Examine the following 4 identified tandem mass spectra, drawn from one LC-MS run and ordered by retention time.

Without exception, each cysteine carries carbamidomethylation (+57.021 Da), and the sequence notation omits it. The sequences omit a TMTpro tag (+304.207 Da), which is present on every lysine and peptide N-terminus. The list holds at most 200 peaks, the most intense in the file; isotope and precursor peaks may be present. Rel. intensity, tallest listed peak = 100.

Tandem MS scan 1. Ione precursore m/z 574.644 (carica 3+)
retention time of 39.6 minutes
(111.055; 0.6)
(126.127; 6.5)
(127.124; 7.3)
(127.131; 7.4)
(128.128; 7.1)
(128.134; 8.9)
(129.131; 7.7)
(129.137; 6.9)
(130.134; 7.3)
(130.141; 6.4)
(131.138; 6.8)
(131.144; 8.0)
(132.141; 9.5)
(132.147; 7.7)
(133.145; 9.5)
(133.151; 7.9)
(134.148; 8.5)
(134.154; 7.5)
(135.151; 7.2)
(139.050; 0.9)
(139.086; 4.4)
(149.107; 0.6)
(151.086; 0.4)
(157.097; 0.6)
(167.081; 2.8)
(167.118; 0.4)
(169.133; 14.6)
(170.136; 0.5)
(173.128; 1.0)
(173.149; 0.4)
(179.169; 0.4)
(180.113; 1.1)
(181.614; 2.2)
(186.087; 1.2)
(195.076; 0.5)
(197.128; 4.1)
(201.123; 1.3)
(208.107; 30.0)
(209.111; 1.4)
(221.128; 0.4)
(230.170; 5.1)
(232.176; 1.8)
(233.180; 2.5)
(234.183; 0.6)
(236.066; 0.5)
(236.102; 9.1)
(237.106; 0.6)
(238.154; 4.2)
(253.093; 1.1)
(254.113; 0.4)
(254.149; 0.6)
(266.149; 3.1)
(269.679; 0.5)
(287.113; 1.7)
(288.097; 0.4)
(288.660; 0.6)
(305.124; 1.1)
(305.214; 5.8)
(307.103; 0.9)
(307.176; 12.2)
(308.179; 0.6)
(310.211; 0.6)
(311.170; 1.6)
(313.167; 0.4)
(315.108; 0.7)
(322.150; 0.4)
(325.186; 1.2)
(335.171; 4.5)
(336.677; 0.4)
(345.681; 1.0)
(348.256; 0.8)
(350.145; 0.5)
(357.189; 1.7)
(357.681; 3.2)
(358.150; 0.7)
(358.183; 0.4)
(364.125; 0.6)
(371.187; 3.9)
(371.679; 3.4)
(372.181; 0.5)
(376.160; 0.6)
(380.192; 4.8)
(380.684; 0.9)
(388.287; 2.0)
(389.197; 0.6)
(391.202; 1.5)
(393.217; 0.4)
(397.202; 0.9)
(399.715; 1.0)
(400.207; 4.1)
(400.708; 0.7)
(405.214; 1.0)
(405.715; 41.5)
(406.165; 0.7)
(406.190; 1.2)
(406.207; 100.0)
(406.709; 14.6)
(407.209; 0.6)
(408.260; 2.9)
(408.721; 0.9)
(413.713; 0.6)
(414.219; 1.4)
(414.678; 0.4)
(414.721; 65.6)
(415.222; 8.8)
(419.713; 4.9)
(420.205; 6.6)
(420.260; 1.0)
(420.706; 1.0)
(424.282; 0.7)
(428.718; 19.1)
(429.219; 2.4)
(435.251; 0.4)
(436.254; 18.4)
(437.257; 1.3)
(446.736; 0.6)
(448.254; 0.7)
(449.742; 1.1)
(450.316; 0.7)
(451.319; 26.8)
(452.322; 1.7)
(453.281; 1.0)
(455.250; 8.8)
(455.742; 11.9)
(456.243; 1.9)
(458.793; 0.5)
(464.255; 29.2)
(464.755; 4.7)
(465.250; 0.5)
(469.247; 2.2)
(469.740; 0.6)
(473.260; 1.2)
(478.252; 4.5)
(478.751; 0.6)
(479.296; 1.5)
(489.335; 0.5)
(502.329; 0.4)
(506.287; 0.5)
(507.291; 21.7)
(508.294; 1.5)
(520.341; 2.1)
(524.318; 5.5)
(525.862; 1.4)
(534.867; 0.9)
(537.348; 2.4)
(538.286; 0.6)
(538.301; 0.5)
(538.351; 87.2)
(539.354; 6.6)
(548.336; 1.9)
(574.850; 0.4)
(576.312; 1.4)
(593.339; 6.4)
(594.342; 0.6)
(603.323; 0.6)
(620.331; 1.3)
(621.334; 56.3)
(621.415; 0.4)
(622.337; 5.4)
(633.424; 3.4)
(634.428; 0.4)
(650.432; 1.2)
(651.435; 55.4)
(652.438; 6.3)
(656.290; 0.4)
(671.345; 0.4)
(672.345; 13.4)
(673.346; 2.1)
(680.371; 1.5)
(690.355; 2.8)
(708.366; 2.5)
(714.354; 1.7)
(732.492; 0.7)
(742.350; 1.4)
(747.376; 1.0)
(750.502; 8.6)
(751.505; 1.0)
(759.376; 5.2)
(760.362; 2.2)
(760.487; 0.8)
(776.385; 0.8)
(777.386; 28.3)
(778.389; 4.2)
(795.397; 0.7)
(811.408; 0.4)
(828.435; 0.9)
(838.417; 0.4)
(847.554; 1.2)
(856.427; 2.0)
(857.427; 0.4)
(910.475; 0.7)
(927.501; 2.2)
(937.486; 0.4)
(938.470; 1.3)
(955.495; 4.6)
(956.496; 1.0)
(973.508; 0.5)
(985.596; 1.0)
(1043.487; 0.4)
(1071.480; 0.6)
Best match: MANSS[Phospho]PVLSK
Probability correct: 95%
Modified residues: phosphorylation on S5
Monoisotopic mass: 1720.9080 Da
Bond coverage: 9 of 9
Protein: Pre-mRNA-splicing factor CWC25 homolog (CWC25, Q9NXE8)
Marked peaks: 451.319 is y1; 538.351 is y2; 269.679 is y2++; 651.435 is y3; 750.502 is y4; 847.554 is y5; 424.282 is y5++; 436.254 is b1; 507.291 is b2; 621.334 is b3; 708.366 is b4; 1071.480 is b7; 520.341 is y2-H2O; 633.424 is y3-H2O; 732.492 is y4-H2O; 458.793 is y6-H3PO4++; 603.323 is b3-H2O; 690.355 is b4-H2O; 777.386 is b5-H3PO4; 973.508 is b7-H3PO4; 408.260 is a1; 479.296 is a2; 593.339 is a3; 680.371 is a4; 1043.487 is a7; 310.211 is internal PVL; 364.125 is internal S[Phospho]PV; 305.214 is tag ion; 126.127 is reporter ion; 127.124 is reporter ion; 127.131 is reporter ion; 128.128 is reporter ion; 128.134 is reporter ion; 129.131 is reporter ion; 129.137 is reporter ion; 130.134 is reporter ion; 130.141 is reporter ion; 131.138 is reporter ion; 131.144 is reporter ion; 132.141 is reporter ion; 132.147 is reporter ion; 133.145 is reporter ion; 133.151 is reporter ion; 134.148 is reporter ion; 134.154 is reporter ion; 135.151 is reporter ion; 437.257 is b1 13C; 452.322 is y1 13C; 508.294 is b2 13C; 539.354 is y2 13C; 594.342 is a3 13C; 622.337 is b3 13C; 634.428 is y3-H2O 13C; 652.438 is y3 13C; 751.505 is y4 13C; 778.389 is b5-H3PO4 13C

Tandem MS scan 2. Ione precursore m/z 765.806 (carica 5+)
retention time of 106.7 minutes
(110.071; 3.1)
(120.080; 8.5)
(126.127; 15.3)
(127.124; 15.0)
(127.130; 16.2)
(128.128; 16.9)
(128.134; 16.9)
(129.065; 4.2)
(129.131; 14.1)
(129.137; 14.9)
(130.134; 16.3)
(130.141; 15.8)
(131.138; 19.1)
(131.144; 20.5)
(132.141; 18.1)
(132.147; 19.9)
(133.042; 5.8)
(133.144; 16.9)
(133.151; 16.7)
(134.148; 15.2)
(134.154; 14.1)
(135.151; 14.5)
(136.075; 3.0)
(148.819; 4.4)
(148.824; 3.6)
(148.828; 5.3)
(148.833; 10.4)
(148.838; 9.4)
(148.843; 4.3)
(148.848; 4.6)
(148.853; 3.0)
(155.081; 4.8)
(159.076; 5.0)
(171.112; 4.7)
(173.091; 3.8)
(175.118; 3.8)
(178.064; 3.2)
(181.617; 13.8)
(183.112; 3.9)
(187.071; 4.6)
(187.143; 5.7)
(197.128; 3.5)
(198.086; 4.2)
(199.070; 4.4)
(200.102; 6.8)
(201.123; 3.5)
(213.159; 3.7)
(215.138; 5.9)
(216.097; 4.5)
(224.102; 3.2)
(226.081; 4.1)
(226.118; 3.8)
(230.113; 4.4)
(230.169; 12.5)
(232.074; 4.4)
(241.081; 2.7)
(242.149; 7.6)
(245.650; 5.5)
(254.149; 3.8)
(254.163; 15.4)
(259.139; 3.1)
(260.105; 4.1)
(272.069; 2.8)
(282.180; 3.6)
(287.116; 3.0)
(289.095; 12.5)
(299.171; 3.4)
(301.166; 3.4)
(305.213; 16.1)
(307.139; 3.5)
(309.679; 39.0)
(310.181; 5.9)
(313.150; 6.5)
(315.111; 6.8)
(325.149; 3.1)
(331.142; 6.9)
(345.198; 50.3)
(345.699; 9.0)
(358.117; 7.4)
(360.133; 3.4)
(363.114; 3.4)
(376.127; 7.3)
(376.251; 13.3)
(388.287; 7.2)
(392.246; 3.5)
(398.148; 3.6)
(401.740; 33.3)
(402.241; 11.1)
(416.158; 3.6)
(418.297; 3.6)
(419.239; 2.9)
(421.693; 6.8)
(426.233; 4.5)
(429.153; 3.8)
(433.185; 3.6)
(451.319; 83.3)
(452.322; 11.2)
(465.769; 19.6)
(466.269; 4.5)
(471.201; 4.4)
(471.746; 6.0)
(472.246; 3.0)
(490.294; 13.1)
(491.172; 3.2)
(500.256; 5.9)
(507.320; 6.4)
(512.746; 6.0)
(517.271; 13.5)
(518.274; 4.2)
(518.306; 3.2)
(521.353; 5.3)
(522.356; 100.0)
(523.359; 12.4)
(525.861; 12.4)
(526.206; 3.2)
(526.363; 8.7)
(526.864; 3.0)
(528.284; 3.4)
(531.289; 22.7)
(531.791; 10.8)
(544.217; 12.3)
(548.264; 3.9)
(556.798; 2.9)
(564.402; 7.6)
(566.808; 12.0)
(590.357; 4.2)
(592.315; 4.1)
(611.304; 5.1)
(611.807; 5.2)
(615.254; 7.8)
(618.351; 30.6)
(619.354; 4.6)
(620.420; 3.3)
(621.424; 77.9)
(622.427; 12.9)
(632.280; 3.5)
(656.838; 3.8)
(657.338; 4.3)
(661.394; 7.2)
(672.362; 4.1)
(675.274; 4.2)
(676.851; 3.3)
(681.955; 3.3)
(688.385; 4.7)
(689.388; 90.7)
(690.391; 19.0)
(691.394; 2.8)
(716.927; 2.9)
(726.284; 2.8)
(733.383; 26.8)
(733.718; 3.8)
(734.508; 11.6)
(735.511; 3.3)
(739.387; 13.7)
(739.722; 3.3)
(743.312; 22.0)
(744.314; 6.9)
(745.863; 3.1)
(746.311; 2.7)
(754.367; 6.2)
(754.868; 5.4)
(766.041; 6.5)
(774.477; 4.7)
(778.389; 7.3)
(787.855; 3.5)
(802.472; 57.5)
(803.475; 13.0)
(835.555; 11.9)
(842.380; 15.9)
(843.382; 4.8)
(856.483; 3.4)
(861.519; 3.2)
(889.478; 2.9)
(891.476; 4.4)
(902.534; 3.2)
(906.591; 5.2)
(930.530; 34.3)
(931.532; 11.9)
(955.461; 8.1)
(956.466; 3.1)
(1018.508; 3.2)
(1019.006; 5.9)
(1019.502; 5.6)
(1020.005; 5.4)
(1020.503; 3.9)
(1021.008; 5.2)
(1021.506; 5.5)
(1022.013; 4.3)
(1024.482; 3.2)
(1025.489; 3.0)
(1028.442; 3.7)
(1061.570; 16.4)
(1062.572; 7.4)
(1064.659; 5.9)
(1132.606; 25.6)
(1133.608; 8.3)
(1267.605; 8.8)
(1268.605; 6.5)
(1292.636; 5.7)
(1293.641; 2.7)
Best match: ANQAIQMACQSLGEPGCTQAQVLSAATIVAK
Probability correct: 99%
Modified residues: only the fixed ones
Monoisotopic mass: 3823.9880 Da
Bond coverage: 16 of 30
Protein: Talin-1 (TLN1, Q9Y490)
Marked peaks: 451.319 is y1; 522.356 is y2; 621.424 is y3; 734.508 is y4; 835.555 is y5; 906.591 is y6; 1064.659 is y8; 376.251 is b1; 490.294 is b2; 618.351 is b3; 689.388 is b4; 802.472 is b5; 930.530 is b6; 1061.570 is b7; 1132.606 is b8; 1292.636 is b9; 672.362 is b4-NH3; 590.357 is a3; 661.394 is a4; 774.477 is a5; 902.534 is a6; 155.081 is internal PG; 159.076 is internal SA; 171.112 is internal LG; 173.091 is internal AT; 183.112 is internal SL-H2O; 187.071 is internal GE; 187.143 is internal TI-CO; 197.128 is internal TI-H2O; 198.086 is internal QS-H2O; 200.102 is internal QA; 201.123 is internal SL; 213.159 is internal VL; 215.138 is internal TI; 216.097 is internal QS; 230.113 is internal TQ; 232.074 is internal AC; 242.149 is internal IQ; 260.105 is internal QM; 289.095 is internal CQ; 299.171 is internal AQV; 315.111 is internal PGC; 331.142 is internal QMA; 358.117 is internal CQS-H2O; 360.133 is internal ACQ; 363.114 is internal MAC; 376.127 is internal CQS; 416.158 is internal PGCT; 491.172 is internal QMAC; 544.217 is internal PGCTQ; 615.254 is internal PGCTQA; 133.042 is C(cam) immonium; 305.213 is tag ion; 126.127 is reporter ion; 127.124 is reporter ion; 127.130 is reporter ion; 128.128 is reporter ion; 128.134 is reporter ion; 129.131 is reporter ion; 129.137 is reporter ion; 130.134 is reporter ion; 130.141 is reporter ion; 131.138 is reporter ion; 131.144 is reporter ion; 132.141 is reporter ion; 132.147 is reporter ion; 133.144 is reporter ion; 133.151 is reporter ion; 134.148 is reporter ion; 134.154 is reporter ion; 135.151 is reporter ion; 452.322 is y1 13C; 523.359 is y2 13C; 619.354 is b3 13C; 622.427 is y3 13C; 690.391 is b4 13C; 691.394 is b4 13C2; 735.511 is y4 13C; 803.475 is b5 13C; 931.532 is b6 13C; 1062.572 is b7 13C; 1133.608 is b8 13C; 1293.641 is b9 13C

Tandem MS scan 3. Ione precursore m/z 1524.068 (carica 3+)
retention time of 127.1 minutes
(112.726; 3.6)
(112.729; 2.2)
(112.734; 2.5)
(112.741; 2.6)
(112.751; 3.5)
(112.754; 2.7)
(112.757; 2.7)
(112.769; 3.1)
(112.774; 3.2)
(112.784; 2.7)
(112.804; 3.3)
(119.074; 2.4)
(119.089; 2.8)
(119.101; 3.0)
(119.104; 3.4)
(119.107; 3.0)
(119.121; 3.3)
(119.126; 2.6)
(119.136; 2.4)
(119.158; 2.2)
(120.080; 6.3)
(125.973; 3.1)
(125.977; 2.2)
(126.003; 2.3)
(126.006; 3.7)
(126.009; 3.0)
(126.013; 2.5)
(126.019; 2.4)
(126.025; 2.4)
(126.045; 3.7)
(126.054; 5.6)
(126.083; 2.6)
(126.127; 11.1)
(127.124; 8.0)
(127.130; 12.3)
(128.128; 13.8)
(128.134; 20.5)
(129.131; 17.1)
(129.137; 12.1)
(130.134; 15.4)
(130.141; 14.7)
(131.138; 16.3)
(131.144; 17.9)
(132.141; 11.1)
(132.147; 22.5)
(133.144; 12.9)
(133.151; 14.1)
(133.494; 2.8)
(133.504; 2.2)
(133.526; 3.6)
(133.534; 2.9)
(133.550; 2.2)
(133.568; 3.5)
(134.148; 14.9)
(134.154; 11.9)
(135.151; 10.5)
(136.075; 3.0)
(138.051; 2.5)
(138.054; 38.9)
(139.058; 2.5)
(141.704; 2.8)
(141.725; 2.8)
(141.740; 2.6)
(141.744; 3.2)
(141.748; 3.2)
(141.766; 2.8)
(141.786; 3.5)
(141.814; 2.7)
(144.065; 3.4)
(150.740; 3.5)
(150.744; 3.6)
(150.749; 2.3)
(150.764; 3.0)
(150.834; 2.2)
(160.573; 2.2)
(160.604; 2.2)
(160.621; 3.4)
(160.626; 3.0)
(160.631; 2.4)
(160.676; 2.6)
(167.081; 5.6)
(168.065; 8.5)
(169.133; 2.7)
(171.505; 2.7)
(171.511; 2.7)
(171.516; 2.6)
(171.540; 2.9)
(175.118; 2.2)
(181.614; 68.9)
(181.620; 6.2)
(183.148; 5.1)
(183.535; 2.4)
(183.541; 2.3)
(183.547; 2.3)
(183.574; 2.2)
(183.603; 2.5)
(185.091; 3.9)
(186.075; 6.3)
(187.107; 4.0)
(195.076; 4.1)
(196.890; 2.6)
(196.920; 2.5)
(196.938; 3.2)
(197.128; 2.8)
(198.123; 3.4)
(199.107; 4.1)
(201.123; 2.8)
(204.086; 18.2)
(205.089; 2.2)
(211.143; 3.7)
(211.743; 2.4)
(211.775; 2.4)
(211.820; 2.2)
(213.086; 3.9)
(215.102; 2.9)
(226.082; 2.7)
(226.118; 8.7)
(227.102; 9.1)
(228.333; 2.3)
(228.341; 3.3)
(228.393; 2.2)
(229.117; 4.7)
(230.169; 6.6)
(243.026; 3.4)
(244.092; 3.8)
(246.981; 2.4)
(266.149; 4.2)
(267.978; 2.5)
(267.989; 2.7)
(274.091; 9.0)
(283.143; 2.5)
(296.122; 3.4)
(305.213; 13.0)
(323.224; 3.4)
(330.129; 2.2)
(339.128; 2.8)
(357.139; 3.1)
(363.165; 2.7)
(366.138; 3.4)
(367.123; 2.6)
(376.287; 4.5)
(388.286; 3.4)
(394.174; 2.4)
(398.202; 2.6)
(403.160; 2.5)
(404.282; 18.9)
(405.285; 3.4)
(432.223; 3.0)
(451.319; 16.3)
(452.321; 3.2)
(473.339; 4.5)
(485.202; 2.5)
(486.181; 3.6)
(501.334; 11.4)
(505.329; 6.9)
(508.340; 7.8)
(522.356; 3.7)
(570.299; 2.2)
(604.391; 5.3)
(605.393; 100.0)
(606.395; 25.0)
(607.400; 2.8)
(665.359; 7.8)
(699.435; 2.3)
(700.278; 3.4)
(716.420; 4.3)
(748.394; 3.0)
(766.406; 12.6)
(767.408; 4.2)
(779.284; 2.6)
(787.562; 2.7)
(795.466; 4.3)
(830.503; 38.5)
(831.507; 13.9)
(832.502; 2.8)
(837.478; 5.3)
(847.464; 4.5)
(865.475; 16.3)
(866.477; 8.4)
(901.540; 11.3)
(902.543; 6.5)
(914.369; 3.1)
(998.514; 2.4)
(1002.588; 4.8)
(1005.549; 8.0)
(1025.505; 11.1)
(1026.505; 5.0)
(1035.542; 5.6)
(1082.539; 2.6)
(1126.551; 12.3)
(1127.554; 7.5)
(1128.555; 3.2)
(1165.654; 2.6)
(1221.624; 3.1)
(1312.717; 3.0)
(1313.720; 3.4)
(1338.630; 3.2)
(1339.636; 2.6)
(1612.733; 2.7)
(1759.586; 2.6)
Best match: VTCTVCTPDGSEVDVDVVENEDGTFDIFYTAPQPGK
Probability correct: 90%
Modified residues: only the fixed ones
Monoisotopic mass: 4569.1700 Da
Bond coverage: 16 of 35
Protein: Filamin-A (FLNA, P21333)
Marked peaks: 451.319 is y1; 508.340 is y2; 605.393 is y3; 830.503 is y5; 901.540 is y6; 1002.588 is y7; 1165.654 is y8; 1312.717 is y9; 404.282 is b1; 505.329 is b2; 665.359 is b3; 766.406 is b4; 865.475 is b5; 1025.505 is b6; 1126.551 is b7; 1338.630 is b9; 716.420 is y4-NH3; 748.394 is b4-H2O; 847.464 is b5-H2O; 376.287 is a1; 837.478 is a5; 185.091 is internal PD-CO; 187.107 is internal VD-CO; 198.123 is internal PQ-CO; 199.107 is internal TP; 201.123 is internal TV; 213.086 is internal PD; 215.102 is internal VD; 226.082 is internal EN-H2O; 226.118 is internal PQ; 229.117 is internal EV; 244.092 is internal EN; 330.129 is internal DVD; 357.139 is internal PDGS; 398.202 is internal TAPQ; 486.181 is internal PDGSE; 120.080 is F immonium; 136.075 is Y immonium; 305.213 is tag ion; 126.127 is reporter ion; 127.124 is reporter ion; 127.130 is reporter ion; 128.128 is reporter ion; 128.134 is reporter ion; 129.131 is reporter ion; 129.137 is reporter ion; 130.134 is reporter ion; 130.141 is reporter ion; 131.138 is reporter ion; 131.144 is reporter ion; 132.141 is reporter ion; 132.147 is reporter ion; 133.144 is reporter ion; 133.151 is reporter ion; 134.148 is reporter ion; 134.154 is reporter ion; 135.151 is reporter ion; 405.285 is b1 13C; 452.321 is y1 13C; 606.395 is y3 13C; 607.400 is y3 13C2; 767.408 is b4 13C; 831.507 is y5 13C; 832.502 is y5 13C2; 866.477 is b5 13C; 902.543 is y6 13C; 1026.505 is b6 13C; 1127.554 is b7 13C; 1128.555 is b7 13C2; 1313.720 is y9 13C; 1339.636 is b9 13C

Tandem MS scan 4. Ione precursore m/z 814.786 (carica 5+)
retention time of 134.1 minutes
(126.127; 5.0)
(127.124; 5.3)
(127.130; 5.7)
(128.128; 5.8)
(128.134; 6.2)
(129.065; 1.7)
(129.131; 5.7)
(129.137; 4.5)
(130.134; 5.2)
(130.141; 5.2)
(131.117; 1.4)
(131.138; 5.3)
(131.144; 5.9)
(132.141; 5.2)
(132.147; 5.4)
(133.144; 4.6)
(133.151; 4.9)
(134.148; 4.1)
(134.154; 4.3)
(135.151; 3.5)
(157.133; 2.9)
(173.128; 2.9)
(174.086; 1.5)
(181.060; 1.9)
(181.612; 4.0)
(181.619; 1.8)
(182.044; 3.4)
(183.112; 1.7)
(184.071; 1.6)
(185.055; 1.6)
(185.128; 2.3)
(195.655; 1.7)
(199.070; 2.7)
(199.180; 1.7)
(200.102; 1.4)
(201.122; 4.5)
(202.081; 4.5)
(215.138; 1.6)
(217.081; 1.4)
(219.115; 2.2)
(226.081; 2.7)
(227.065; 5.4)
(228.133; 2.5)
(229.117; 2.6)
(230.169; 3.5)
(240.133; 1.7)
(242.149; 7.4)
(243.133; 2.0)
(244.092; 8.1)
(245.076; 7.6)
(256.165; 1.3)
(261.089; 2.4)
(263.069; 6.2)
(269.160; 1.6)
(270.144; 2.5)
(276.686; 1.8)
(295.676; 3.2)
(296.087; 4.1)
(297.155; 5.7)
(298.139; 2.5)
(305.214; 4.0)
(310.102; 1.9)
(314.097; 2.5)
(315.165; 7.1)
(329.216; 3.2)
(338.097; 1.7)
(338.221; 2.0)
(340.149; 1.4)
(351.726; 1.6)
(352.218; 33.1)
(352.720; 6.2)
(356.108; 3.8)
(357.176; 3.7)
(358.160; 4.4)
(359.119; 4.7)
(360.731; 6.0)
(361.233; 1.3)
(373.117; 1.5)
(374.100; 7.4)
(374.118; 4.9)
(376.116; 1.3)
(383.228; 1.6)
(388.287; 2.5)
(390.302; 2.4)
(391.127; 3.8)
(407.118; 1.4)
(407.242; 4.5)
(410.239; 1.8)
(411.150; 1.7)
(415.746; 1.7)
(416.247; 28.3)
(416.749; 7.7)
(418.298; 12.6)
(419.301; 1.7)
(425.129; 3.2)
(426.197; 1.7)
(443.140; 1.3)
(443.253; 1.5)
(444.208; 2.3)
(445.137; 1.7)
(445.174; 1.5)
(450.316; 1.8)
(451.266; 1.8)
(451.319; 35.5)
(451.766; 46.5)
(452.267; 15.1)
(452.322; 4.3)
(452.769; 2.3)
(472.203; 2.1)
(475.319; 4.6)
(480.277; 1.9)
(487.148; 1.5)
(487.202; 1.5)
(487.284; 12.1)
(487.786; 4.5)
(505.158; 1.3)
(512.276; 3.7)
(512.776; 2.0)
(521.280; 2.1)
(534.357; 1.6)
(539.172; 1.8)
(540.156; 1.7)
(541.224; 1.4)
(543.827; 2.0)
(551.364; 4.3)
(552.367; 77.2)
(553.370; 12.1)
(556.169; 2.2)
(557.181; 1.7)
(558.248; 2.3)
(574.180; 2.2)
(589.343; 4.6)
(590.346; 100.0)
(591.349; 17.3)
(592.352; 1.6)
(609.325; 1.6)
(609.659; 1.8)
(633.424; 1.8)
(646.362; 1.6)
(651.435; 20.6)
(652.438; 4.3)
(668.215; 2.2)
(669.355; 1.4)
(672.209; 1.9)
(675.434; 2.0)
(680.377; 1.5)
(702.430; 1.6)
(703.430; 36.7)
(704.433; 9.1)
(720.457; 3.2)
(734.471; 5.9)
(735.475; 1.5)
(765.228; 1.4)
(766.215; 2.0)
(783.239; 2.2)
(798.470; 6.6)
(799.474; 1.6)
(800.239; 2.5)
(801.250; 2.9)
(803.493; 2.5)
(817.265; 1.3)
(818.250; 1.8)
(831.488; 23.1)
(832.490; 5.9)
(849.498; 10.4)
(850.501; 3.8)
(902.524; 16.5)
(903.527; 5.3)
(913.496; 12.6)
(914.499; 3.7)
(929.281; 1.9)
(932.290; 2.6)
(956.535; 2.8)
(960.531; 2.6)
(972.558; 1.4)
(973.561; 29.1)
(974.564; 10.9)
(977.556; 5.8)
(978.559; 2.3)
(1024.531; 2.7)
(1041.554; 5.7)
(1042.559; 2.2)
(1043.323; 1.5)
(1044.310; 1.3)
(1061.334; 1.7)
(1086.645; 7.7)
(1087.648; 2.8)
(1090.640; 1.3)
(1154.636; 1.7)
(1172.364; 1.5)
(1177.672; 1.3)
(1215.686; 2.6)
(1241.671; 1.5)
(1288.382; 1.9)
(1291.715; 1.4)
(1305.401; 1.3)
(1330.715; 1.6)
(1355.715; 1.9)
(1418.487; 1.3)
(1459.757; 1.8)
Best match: IGDLQAAIEDEMES[Phospho]DENEDLINSLQDM[Oxidation]VTK
Probability correct: 85%
Not ruled out: IGDLQAAIEDEMESDENEDLINS[Phospho]LQDM[Oxidation]VTK (confidence 10%)
The doubt is over which residue is modified.
Modified residues: phosphorylation on S14 and oxidation on M27
Monoisotopic mass: 4068.8930 Da
Bond coverage: 20 of 29
Protein: Unconventional myosin-XVIIIa (MYO18A, Q92614)
Marked peaks for the leading candidate: 451.319 is y1; 552.367 is y2; 276.686 is y2++; 651.435 is y3; 798.470 is y4; 913.496 is y5; 1041.554 is y6; 521.280 is y6++; 1154.636 is y7; 1241.671 is y8; 1355.715 is y9; 418.298 is b1; 475.319 is b2; 590.346 is b3; 703.430 is b4; 831.488 is b5; 902.524 is b6; 973.561 is b7; 1086.645 is b8; 1215.686 is b9; 1330.715 is b10; 1459.757 is b11; 534.357 is y2-H2O; 633.424 is y3-H2O; 734.471 is y4-CH4SO; 849.498 is y5-CH4SO; 977.556 is y6-CH4SO; 1024.531 is y6-NH3; 512.276 is y6-H2O++; 1090.640 is y7-CH4SO; 1177.672 is y8-CH4SO; 1291.715 is y9-CH4SO; 669.355 is y9-H2O++; 956.535 is b7-NH3; 390.302 is a1; 675.434 is a4; 803.493 is a5; 157.133 is internal AI-CO; 173.128 is internal SL-CO; 174.086 is internal NS-CO; 183.112 is internal SL-H2O; 184.071 is internal NS-H2O; 185.128 is internal AI; 200.102 is internal QA; 201.122 is internal SL; 202.081 is internal NS; 215.138 is internal IE-CO; 217.081 is internal ED-CO; 226.081 is internal EN-H2O; 227.065 is internal ED-H2O; 228.133 is internal IN; 229.117 is internal DL; 242.149 is internal LQ; 243.133 is internal IE; 244.092 is internal EN; 245.076 is internal ED; 256.165 is internal AAI; 261.089 is internal EM; 263.069 is internal DM[Oxidation]; 297.155 is internal INS-H2O; 315.165 is internal INS; 340.149 is internal IED-H2O; 356.108 is internal EDE-H2O; 357.176 is internal DLQ; 358.160 is internal IED; 359.119 is internal DEN; 374.118 is internal EDE; 376.116 is internal DEM; 391.127 is internal QDM[Oxidation]; 444.208 is internal SLQD; 472.203 is internal NEDL; 487.202 is internal IEDE; 505.158 is internal EDEM; 305.214 is tag ion; 126.127 is reporter ion; 127.124 is reporter ion; 127.130 is reporter ion; 128.128 is reporter ion; 128.134 is reporter ion; 129.131 is reporter ion; 129.137 is reporter ion; 130.134 is reporter ion; 130.141 is reporter ion; 131.138 is reporter ion; 131.144 is reporter ion; 132.141 is reporter ion; 132.147 is reporter ion; 133.144 is reporter ion; 133.151 is reporter ion; 134.148 is reporter ion; 134.154 is reporter ion; 135.151 is reporter ion; 419.301 is b1 13C; 452.322 is y1 13C; 512.776 is y6-H2O++ 13C; 553.370 is y2 13C; 591.349 is b3 13C; 592.352 is b3 13C2; 652.438 is y3 13C; 704.433 is b4 13C; 735.475 is y4-CH4SO 13C; 799.474 is y4 13C; 832.490 is b5 13C; 850.501 is y5-CH4SO 13C; 903.527 is b6 13C; 914.499 is y5 13C; 974.564 is b7 13C; 978.559 is y6-CH4SO 13C; 1042.559 is y6 13C; 1087.648 is b8 13C

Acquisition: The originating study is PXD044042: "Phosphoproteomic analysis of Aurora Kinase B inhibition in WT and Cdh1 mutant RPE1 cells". Species: Homo sapiens. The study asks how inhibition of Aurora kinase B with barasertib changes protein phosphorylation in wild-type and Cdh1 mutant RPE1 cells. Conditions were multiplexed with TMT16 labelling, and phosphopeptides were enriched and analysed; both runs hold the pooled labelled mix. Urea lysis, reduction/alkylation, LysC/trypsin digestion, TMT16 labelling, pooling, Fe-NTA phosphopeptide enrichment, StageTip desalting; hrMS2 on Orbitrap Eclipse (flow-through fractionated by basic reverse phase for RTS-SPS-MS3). Recorded for this sample: strain: RPE1; material: cells; tmt mix: wild type and Cdh1 mutant, barasertib and untreated. Protein digestion was performed with trypsin. The mass spectrometer used was Orbitrap Eclipse, with HCD as the fragmentation method.